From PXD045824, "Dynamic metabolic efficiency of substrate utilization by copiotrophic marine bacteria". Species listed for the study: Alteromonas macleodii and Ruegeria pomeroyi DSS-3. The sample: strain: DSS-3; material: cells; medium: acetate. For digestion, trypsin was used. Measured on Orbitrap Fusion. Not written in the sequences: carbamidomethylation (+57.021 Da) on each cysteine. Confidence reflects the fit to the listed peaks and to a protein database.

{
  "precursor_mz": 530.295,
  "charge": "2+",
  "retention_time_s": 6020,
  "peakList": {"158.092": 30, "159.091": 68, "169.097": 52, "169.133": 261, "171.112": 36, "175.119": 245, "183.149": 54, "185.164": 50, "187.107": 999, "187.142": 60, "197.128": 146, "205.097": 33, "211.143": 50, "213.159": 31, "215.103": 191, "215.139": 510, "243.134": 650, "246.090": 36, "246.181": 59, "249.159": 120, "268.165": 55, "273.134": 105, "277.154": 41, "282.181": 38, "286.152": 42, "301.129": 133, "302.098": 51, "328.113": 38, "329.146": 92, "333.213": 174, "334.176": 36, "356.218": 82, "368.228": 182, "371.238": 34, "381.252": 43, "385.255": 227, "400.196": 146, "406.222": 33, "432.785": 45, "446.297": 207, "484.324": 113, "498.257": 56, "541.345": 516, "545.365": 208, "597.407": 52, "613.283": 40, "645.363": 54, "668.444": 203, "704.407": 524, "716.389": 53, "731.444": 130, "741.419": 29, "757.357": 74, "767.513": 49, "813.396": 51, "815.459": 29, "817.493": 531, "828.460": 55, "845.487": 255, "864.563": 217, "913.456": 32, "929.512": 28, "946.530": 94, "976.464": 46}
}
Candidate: DVNWVLSVK
Assignment confidence: 0.99
Modifications: none; Monoisotopic mass: 1058.5760 Da; Explained intensity: 35%; Backbone bonds with an ion: 6 of 8; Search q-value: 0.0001; Order not shown by the fragments: D1-V2, V8-K9
Fragment assignments: imm(W) (159.09), a2 (187.11), b2 (215.10), y4-NH3^2+ (215.14), y2 (246.18), b3 (329.15), y3 (333.21), internal VNW (400.20), y4 (446.30), y5 (545.37), y6 (731.44), y7-NH3 (828.46), y7 (845.49)
Probable second peptide in the scan: LELYGVPIR, charge 2, m/z 530.31; its peaks: y1 (175.12), b2 (243.13), b3 (356.22), y3 (385.26), y4 (484.32), y5 (541.35), y6 (704.41), y7 (817.49), y8 (946.53)